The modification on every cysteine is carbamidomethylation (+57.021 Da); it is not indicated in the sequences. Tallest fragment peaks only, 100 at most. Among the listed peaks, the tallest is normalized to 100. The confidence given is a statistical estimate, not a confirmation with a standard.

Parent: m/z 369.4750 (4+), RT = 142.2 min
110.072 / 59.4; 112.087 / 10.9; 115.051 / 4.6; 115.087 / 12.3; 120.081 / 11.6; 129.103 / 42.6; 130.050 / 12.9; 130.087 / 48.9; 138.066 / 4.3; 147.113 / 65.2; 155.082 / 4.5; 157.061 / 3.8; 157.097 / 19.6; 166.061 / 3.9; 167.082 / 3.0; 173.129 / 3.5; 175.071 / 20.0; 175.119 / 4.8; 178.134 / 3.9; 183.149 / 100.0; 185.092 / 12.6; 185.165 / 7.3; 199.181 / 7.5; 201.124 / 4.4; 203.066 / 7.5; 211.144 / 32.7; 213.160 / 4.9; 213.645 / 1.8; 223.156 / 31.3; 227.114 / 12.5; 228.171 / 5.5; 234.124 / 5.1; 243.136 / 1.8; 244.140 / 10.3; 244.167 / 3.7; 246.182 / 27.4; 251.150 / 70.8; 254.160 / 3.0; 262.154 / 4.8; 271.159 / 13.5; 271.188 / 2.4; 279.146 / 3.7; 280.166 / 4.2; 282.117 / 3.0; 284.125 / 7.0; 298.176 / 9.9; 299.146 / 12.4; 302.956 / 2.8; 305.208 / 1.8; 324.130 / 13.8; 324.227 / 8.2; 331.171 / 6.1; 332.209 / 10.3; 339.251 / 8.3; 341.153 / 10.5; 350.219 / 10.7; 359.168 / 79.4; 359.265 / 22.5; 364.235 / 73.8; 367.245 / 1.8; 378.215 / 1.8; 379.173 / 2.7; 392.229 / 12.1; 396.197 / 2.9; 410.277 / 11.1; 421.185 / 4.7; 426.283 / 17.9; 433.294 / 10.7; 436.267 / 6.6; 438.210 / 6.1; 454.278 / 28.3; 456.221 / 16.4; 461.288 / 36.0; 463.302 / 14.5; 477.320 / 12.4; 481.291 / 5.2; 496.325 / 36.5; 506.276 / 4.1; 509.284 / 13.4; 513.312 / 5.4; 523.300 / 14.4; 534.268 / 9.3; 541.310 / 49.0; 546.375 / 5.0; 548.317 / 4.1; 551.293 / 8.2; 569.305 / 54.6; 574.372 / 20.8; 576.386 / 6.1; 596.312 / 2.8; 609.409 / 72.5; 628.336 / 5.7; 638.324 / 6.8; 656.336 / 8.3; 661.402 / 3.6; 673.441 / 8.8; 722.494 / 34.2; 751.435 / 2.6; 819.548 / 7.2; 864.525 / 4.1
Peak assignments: y1 +K 147.113, y2 +V 246.182, y3 +I 359.265, y4 +H 496.325, y5 +L 609.409, y5++ 305.208, y6 +I 722.494, y7 +P 819.548, y7++ 410.277, b2 +DS 203.066, b3 +R 359.168, b4 +P 456.221, b5 +L 569.305, b6 +S 656.336, y1-H2O 129.103, y1-NH3 130.087, y2-H2O 228.171, b4-H2O 438.210, b5-H2O 551.293, b6-H2O 638.324, a2 175.071, a3 331.171, a5 541.310, PLS-H2O internal 280.166, PLS internal 298.176, PIL internal 324.227, HIV internal 350.219, ILH internal 364.235, RPL internal 367.245, SRPL internal 454.278, PILH internal 461.288, LHIV internal 463.302, ILHI internal 477.320, PILHI internal 574.372, PILHIV internal 673.441, imm. H 110.072, imm. R-NH3 112.087
Best candidate: DSRPLSPILHIVK (almost certain, 99%)
Formula: C67H115N19O18
Precursor error: +2.8 ppm
Explained intensity: 59%
Protein match: Protein transport protein Sec24B (SEC24B, O95487)
Measured neutral mass: 1473.871 Da
Residues whose order the peaks leave open: D1-S2

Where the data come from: Material from Homo sapiens was analysed. Conditions of this sample: material: cell line; strain: HEYA8. The proteins were cleaved with trypsin. Fragmentation: HCD.